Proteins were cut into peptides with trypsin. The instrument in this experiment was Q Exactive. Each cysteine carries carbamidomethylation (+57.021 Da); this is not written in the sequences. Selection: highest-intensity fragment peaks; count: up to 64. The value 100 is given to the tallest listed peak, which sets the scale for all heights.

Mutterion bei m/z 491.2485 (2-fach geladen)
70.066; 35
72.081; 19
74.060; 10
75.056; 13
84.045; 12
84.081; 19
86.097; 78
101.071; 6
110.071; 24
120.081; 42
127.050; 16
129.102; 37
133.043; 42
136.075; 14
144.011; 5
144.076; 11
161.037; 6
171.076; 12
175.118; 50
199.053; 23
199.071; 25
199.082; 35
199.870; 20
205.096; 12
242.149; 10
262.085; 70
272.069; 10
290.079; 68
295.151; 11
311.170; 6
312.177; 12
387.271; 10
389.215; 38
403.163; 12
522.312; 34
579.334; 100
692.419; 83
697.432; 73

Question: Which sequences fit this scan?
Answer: CELGPLHR
Conf.: very strong

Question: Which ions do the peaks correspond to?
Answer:
* 70.066 = P immonium
* 84.045 = E-H2O immonium
* 86.097 = L/I immonium
* 110.071 = H immonium
* 133.043 = a(1)
* 175.118 = y(1)
* 262.085 = a(2)
* 272.069 = b(2)-H2O
* 290.079 = b(2)
* 295.151 = y(2)-NH3
* 312.177 = y(2)
* 403.163 = b(3)
* 522.312 = y(4)
* 579.334 = y(5)
* 692.419 = y(6)